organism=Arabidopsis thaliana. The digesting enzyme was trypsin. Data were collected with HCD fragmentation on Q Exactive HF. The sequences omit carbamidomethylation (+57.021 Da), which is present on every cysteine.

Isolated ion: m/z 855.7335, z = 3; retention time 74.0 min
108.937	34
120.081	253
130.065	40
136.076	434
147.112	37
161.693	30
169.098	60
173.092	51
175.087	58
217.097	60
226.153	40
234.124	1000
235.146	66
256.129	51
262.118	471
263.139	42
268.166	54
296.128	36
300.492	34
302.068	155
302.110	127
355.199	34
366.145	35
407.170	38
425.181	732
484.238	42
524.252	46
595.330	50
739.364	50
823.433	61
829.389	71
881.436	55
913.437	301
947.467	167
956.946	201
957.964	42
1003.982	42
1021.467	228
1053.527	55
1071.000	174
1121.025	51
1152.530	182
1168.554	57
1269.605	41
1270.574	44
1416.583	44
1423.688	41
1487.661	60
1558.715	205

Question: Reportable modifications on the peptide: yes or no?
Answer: Yes, oxidation on M12.

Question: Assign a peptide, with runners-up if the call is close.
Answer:
* NFYVESPAVAAM[+15.9949]TDTEVEEYRK [high, 99%]

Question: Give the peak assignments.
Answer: a2 at 234.12; b3 at 425.18; b2 at 262.12; Imm-Y at 136.08; y16^2 at 913.44; Imm-F at 120.08; y18^2 at 1021.47; y13 at 1558.72; y17^2 at 956.95; y20^2 at 1152.53; y19^2 at 1071.00; y14^2 at 829.39; y6 at 823.43; y12 at 1487.66; internal-PA at 169.10; y9 at 1168.55; y16-CH4SO^2 at 881.44; y8 at 1053.53; internal-PAV at 268.17; internal-SPA at 256.13; y4 at 595.33; b4 at 524.25; internal-YV at 263.14; y10 at 1269.61; b3-H2O at 407.17; y1 at 147.11; internal-SPAV at 355.20

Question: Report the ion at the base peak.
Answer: At m/z 234.124: a2, corresponding to the first 2 residues (NF), charge 1+, minus CO.

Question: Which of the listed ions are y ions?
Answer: y1, y4, y6, y8, y9, y10, y12, y13, y14, y16, y17, y18, y19 and y20.

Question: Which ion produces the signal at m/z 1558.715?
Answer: m/z: 1558.715 | Ion: y13 | Description: the last 13 residues (AAMTDTEVEEYRK), charge 1+

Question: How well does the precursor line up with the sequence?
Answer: Calculated m/z: 855.7320; error: +1.8 ppm.